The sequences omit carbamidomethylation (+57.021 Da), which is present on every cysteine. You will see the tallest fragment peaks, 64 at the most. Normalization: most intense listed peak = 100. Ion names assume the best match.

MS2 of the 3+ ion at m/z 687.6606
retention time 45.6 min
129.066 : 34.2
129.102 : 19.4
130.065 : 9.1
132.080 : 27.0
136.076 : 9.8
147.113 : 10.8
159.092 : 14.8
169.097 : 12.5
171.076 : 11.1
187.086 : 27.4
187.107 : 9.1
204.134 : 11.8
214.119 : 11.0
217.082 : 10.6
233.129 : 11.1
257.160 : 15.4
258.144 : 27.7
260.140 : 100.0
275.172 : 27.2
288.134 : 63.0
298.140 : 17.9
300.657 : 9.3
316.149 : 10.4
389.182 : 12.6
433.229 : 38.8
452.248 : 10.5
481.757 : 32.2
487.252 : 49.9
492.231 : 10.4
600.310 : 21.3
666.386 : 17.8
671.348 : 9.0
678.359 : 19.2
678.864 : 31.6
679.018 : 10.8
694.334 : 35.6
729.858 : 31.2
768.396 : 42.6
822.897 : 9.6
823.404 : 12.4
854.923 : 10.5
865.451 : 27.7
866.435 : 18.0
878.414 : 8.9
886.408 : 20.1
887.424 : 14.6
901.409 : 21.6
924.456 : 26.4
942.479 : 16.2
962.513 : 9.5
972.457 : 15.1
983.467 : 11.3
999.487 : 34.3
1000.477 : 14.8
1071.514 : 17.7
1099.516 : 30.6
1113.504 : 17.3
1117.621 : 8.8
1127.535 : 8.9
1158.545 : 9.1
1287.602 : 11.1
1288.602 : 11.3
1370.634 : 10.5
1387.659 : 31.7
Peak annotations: a2 at 260.140 | b2 at 288.134 | y4 at 487.252 | y12(2+) at 694.334 | y9 at 999.487 | y12 at 1387.659 | y13(2+) at 729.858 | y2-NH3 at 258.144 | y3-NH3(2+) at 187.086 | y2 at 275.172 | y8-H2O at 924.456 | y1-H2O at 129.102 | int. ESV-H2O at 298.140 | y2-H2O at 257.160 | imm(W) at 159.092 | y16(2+) at 887.424 | a3 at 389.182 | int. AP at 169.097 | y15(2+)+i at 823.404 | y1 at 147.113 | int. ES at 217.082 | y12-NH3 at 1370.634 | int. ESV at 316.149 | imm(Y) at 136.076 | y15(2+) at 822.897 | int. SV at 187.107 | y10 at 1127.535 | y16-H2O(2+) at 878.414
Best match: TWESVAPYQGPSRDPDQK - 0.99
Mods: none
Molecular formula: C90H133N25O31
Precursor error: +0.0 ppm
Share of listed intensity explained: 51%
Backbone bonds with an ion: 9 of 17
From protein: Nidogen-1 (NID1, P14543)
Protein positions: 156-173
Taxon: Homo sapiens
Observed mass: 2059.960 Da
Termini: one end was not made by the enzyme

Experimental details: Derived from Homo sapiens. Sample details: material: L-PRF conditioned medium; extract: conditioned medium, 3 kDa ultrafiltration. Cleavage enzyme: trypsin. Precursors were fragmented using HCD; instrument: LTQ Orbitrap Elite.